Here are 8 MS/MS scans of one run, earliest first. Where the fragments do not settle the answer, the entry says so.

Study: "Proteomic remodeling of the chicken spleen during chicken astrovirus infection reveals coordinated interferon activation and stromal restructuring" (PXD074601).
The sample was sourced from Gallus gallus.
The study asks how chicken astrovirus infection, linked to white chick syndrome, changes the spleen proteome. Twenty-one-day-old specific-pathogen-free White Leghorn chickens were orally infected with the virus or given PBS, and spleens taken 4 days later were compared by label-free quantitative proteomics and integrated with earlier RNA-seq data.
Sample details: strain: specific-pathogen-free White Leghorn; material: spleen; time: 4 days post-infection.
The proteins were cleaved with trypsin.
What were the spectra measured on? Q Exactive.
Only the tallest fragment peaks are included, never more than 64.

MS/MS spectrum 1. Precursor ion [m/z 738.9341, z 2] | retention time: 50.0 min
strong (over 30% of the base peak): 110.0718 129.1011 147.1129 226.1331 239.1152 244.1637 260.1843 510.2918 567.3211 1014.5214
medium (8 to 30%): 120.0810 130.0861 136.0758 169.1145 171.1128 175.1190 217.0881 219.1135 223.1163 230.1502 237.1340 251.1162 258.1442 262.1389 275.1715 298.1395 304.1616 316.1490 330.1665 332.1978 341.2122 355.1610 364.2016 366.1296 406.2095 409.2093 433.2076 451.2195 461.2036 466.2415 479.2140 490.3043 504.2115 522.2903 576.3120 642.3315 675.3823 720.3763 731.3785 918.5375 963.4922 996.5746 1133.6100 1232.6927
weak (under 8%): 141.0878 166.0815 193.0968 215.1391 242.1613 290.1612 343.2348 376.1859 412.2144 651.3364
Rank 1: VASATKPDIIHVPK with an M+1 precursor, 0.99
Explained intensity: 39%; Precursor neutral mass: 1475.854 Da (M+1 peak)
Peak annotations: imm H at 110.07; y(1)-H2O at 129.10; y(1)-NH3 at 130.09; y(1) at 147.11; b(2) at 171.11; a(3) at 230.15; y(2) at 244.16; b(3) at 258.14; y(3) at 343.23; b(5)-H2O at 412.21; b(11)++ at 567.32; int(PDIIH) at 576.31; int(PDIIHV) at 675.38; y(8) at 918.54; b(10) at 996.57; b(11) at 1133.61; b(12) at 1232.69

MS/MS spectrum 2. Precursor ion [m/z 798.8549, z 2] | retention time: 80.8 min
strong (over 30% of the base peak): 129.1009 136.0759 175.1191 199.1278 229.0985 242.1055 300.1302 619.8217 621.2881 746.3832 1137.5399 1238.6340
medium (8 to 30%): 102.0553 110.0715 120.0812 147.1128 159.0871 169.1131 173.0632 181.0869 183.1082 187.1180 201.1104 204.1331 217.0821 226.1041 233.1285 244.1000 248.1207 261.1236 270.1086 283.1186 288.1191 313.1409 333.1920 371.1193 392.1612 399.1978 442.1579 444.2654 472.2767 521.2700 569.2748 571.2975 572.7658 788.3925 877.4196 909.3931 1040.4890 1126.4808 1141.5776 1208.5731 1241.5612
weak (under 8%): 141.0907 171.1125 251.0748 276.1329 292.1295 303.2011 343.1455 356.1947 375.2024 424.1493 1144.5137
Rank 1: N(deam)GSEAPYMPQSTWK, 0.90
Explained intensity: 35%; Protein match: Lipoma-preferred partner homolog (LPP, Q5F464); Precursor neutral mass: 1595.695 Da
Peak annotations: imm E at 102.06; y(1)-H2O at 129.10; imm Y at 136.08; y(1) at 147.11; int(SEA-H2O) at 270.11; int(SEA) at 288.12; y(2) at 333.19; b(4)-H2O at 371.12; int(PYM) at 392.16; b(5)-H2O at 442.16; y(4) at 521.27; y(9)++ at 569.27; y(6) at 746.38; y(7) at 877.42; y(8) at 1040.49; y(9) at 1137.54; y(10) at 1208.57

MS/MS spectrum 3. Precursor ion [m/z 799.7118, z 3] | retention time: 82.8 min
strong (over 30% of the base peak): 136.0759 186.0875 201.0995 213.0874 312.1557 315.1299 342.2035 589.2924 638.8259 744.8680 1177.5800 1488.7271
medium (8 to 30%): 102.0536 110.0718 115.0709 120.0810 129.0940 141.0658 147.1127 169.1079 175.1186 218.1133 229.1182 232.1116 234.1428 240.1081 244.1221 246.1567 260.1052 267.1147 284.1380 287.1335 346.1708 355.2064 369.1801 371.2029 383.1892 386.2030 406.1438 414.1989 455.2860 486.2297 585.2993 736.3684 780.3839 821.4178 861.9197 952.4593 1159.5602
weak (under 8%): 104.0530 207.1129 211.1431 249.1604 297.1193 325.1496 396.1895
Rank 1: GGAEVQMYAPDVPQMHVVDHSK with an M+2 precursor, 0.99
Explained intensity: 68%; Precursor neutral mass: 2396.114 Da (M+2 peak)
Peak annotations: imm E at 102.05; imm M at 104.05; imm H at 110.07; imm Y at 136.08; y(1) at 147.11; b(3) at 186.09; int(PD) at 213.09; int(EV) at 229.12; int(QM-CO) at 232.11; y(2) at 234.14; int(QM) at 260.11; a(4) at 287.13; b(4)-H2O at 297.12; int(PDV) at 312.16; b(4) at 315.13; y(3) at 371.20; int(APDV) at 383.19; a(5) at 386.20; b(5)-H2O at 396.19; b(5) at 414.20; y(4) at 486.23; y(5) at 585.30; y(10)++ at 589.29; y(11)++ at 638.83; y(13)++ at 744.87; y(14)++ at 780.38; y(7) at 821.42; y(15)++ at 861.92; y(8) at 952.46; y(10)-H2O at 1159.56; y(10) at 1177.58; y(13) at 1488.73

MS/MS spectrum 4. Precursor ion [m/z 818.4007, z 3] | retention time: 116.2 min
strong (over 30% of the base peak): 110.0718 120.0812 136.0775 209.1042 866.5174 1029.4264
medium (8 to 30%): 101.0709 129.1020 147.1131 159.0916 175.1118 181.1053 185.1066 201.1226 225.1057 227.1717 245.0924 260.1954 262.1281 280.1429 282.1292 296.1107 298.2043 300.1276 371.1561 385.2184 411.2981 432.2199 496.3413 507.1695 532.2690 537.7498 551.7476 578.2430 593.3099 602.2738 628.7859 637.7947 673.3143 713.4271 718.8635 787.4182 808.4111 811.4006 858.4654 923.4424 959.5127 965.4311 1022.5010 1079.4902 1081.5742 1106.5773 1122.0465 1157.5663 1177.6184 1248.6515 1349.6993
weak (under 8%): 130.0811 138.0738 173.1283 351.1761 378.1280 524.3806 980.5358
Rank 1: HAAALEDAEGHTAAFTALLEAGER with an M+2 precursor, 0.99
Explained intensity: 46%; Protein match: Spectrin beta chain (SPTB, A0A8V0ZJ21); Precursor neutral mass: 2452.180 Da (M+2 peak)
Peak annotations: imm H at 110.07; imm F at 120.08; a(2) at 181.11; b(2) at 209.10; b(3)-H2O at 262.13; b(3) at 280.14; b(4) at 351.18; y(7)-H2O++ at 385.22; y(4) at 432.22; b(11)++ at 551.75; b(6) at 593.31; b(12)++ at 602.27; b(13)-H2O++ at 628.79; b(13)++ at 637.79; b(14)++ at 673.31; y(7) at 787.42; y(8) at 858.47; y(9) at 959.51; b(10) at 965.43; y(10) at 1106.58; y(22)++ at 1122.05; y(23)++ at 1157.57; y(11) at 1177.62; y(12) at 1248.65; y(13) at 1349.70

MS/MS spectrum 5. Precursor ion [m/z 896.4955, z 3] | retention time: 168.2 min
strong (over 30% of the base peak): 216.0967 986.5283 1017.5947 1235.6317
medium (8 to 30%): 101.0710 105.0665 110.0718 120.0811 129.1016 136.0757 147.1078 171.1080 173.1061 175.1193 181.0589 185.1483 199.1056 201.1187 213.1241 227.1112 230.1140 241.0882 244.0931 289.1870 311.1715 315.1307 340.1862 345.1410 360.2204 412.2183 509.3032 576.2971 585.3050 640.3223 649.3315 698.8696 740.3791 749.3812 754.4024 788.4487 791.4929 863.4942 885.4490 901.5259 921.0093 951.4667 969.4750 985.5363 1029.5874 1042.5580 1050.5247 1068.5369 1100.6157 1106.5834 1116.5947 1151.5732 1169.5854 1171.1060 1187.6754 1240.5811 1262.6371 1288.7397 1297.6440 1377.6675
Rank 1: VGEQIHGFTVTQVTAVPELFLTAVK with an M+3 precursor, 0.90
Explained intensity: 42%; Protein match: Presequence protease, mitochondrial (PITRM1, A0A8V0XRX1); Precursor neutral mass: 2686.465 Da (M+3 peak)
Peak annotations: imm Q at 101.07; imm H at 110.07; imm F at 120.08; a(2) at 129.10; y(4)-NH3++ at 201.12; int(GEQ) at 315.13; int(PEL) at 340.19; y(9)++ at 509.30; b(11)-H2O++ at 576.30; b(11)++ at 585.31; b(12)-H2O++ at 640.32; b(12)++ at 649.33; b(13)++ at 698.87; b(14)-H2O++ at 740.38; b(14)++ at 749.38; y(7) at 791.49; b(9)-H2O at 951.47; b(9) at 969.48; y(9) at 1017.59; b(10)-H2O at 1050.52; b(10) at 1068.54; b(11)-H2O at 1151.57; b(11) at 1169.59; y(11) at 1187.68; y(12) at 1288.74; b(12) at 1297.64

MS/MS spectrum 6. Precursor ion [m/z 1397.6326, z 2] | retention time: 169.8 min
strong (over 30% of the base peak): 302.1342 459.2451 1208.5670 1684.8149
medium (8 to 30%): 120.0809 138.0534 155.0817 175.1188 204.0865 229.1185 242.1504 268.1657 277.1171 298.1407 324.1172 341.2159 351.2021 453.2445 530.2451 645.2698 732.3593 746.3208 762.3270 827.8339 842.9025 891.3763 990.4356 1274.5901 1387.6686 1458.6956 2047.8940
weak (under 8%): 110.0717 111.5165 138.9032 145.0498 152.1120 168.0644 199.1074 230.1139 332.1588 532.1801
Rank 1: IC(mmts)DPGLTSFEPEALGNLVEGMDFHR with an M+1 precursor, 0.99
Explained intensity: 65%; Precursor neutral mass: 2793.251 Da (M+1 peak)
Peak annotations: imm H at 110.07; imm F at 120.08; int(PG) at 155.08; y(1) at 175.12; int(VE) at 229.12; int(ALG) at 242.15; int(PGL) at 268.17; int(FE) at 277.12; y(3) at 459.25; b(5) at 532.18; b(6) at 645.27; b(7) at 746.32; y(6) at 762.33; y(15)++ at 842.90; y(7) at 891.38; y(8) at 990.44; y(22)++ at 1208.57; y(11) at 1274.59; y(12) at 1387.67; y(13) at 1458.70; y(15) at 1684.81

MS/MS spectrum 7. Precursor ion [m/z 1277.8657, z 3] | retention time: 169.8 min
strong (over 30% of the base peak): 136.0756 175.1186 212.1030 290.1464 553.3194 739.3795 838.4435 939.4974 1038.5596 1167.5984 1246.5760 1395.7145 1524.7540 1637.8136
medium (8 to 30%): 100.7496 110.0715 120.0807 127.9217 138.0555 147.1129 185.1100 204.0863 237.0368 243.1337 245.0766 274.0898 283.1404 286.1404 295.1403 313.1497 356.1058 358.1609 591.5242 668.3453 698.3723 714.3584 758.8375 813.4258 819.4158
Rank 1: DC(mmts)DPNTGETDDEGYEDEYVLEDLEVTVADHIQR with an M+1 precursor, 0.85
Explained intensity: 76%; Precursor neutral mass: 3830.575 Da (M+1 peak)
Peak annotations: imm H at 110.07; imm Y at 136.08; y(1) at 175.12; int(PN) at 212.10; a(2) at 237.04; int(LE) at 243.13; int(DE) at 245.08; int(VAD) at 286.14; int(PNT-H2O) at 295.14; int(PNT) at 313.15; int(LED) at 358.16; y(4) at 553.32; y(5) at 668.35; y(12)++ at 698.37; y(6) at 739.38; y(14)++ at 819.42; y(7) at 838.44; y(8) at 939.50; y(9) at 1038.56; y(10) at 1167.60; y(12) at 1395.71; y(13) at 1524.75; y(14) at 1637.81

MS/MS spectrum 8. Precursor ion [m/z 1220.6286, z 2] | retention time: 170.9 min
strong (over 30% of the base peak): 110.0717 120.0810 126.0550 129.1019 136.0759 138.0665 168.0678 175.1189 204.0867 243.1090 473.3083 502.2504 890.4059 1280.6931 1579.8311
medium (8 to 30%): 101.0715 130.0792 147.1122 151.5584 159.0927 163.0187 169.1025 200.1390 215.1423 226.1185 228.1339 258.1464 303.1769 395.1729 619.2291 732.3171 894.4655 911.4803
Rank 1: GDLDSMLQWILQQHATENVLK with an M+1 precursor, 0.80
Precursor neutral mass: 2439.243 Da (M+1 peak)
Peak annotations: imm Q at 101.07; imm H at 110.07; y(1)-H2O at 129.10; y(1) at 147.11; imm W at 159.09; a(3) at 258.15; y(4) at 473.31; b(6) at 619.23; b(7) at 732.32; y(8)-NH3 at 894.47; y(8) at 911.48; y(11) at 1280.69; y(13) at 1579.83